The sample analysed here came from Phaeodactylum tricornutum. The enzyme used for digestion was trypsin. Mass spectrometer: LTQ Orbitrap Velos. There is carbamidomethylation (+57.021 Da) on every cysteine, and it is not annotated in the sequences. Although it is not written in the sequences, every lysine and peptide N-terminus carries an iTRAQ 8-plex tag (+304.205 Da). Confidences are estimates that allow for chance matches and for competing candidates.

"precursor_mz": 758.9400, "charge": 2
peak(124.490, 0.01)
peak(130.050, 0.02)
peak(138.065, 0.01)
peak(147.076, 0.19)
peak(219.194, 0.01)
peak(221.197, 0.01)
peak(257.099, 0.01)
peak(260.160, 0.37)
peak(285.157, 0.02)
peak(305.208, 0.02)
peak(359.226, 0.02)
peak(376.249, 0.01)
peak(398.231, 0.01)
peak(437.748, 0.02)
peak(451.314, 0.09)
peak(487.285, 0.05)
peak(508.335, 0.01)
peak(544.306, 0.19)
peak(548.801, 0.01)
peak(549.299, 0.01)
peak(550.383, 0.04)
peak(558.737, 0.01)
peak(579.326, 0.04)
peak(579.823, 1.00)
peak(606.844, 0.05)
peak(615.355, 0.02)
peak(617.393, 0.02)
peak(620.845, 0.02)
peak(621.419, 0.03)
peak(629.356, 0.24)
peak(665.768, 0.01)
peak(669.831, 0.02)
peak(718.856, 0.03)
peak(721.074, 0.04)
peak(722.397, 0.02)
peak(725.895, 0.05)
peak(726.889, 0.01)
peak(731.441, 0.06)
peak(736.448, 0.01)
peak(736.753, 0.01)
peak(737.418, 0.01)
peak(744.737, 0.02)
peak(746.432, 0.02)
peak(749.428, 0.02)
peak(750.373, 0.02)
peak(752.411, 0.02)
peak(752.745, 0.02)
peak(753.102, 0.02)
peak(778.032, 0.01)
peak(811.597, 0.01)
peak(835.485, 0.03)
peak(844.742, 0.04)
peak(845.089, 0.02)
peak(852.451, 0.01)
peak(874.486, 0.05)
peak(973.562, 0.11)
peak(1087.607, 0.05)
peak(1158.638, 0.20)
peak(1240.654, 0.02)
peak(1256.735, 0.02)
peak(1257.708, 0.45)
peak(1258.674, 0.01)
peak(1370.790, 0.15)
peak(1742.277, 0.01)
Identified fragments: y(1) +Q = 147.076, y(2) +L = 260.160, y(3) +V = 359.226, y(5) +NA = 544.306, b(1) +A = 376.249, b(3) +QL = 617.393, b(4) +E = 746.432, b(5) +Q = 874.486, b(6) +V = 973.562, b(7) +N = 1087.607, b(8) +A = 1158.638, b(9) +V = 1257.708, b(10) +L = 1370.790, y(1)-17 = 130.050, b(2)-17 = 487.285, internal VNA = 285.157
Ranking:
#1 AQLEQVNAVLQ | very high, 99%
Modified residues: only the fixed ones; Theoretical neutral mass: 1515.8564 Da; Precursor error: +6.0 ppm; Intensity explained: 46%; Backbone bonds with an ion: 9 of 10; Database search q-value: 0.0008; From protein: 116 kDa U5 small nuclear ribonucleoprotein component (PHATRDRAFT_45319, B7FX99); Species: Phaeodactylum tricornutum; Order taken from the database: Q2-L3